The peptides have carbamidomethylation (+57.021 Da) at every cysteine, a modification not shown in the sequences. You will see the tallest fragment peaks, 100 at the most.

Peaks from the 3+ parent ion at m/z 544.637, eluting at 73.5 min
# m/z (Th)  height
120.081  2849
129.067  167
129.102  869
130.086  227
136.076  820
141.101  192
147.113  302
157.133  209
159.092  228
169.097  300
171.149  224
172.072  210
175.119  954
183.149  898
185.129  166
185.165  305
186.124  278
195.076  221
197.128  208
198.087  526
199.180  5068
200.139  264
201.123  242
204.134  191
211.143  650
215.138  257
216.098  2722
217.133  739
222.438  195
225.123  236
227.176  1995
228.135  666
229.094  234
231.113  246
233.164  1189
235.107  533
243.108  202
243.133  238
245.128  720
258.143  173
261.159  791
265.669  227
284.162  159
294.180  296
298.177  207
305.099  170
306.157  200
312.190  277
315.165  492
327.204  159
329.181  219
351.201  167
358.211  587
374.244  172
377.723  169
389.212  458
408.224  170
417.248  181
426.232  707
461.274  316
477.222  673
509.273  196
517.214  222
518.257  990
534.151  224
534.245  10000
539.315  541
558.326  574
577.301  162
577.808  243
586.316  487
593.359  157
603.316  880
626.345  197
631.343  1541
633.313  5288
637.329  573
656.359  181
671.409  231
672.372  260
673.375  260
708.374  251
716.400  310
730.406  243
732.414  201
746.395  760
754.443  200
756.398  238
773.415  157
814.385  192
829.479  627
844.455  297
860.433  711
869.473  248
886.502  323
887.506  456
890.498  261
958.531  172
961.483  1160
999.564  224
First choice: LIFSPITNLVGGNMR
Probability: 99%
Backbone bonds with an ion: 12 of 14
Source protein: long-chain-fatty-acid--CoA ligase (PSYICH_LOCUS6098, A0A9P0CQP0)
Protein positions: 431-445
Species: Psylliodes chrysocephalus
Measured neutral mass: 1630.889 Da
Order not fixed by the main ion series: G12-N13
Peak assignments: 175.119 -> y(1), 306.157 -> y(2), 477.222 -> y(4), 534.245 -> y(5), 633.313 -> y(6), 746.395 -> y(7), 860.433 -> y(8), 961.483 -> y(9), 586.316 -> y(11)^2+, 227.176 -> b(2), 374.244 -> b(3), 461.274 -> b(4), 558.326 -> b(5), 671.409 -> b(6), 886.502 -> b(8), 517.214 -> y(5)-NH3, 577.301 -> y(11)-H2O^2+, 577.808 -> y(11)-NH3^2+, 754.443 -> b(7)-H2O, 869.473 -> b(8)-NH3, 199.180 -> a(2), 172.072 -> internal GN, 183.149 -> internal PI-CO, 197.128 -> internal IT-H2O, 198.087 -> internal TN-H2O, 200.139 -> internal NL-CO, 211.143 -> internal PI, 215.138 -> internal IT, 216.098 -> internal TN, 228.135 -> internal NL, 229.094 -> internal GGN, 233.164 -> internal IF-CO, 235.107 -> internal FS, 261.159 -> internal IF, 294.180 -> internal PIT-H2O, 298.177 -> internal SPI, 312.190 -> internal PIT, 327.204 -> internal NLV, 329.181 -> internal ITN, 426.232 -> internal PITN, 539.315 -> internal PITNL, 120.081 -> Imm-F

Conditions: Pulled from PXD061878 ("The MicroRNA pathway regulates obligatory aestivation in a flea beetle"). Species: Psylliodes chrysocephalus. Recorded for this sample: material: whole body, adult females (pool of 4). The sample was digested using trypsin. MS2 spectra: HCD, acquired on Q Exactive.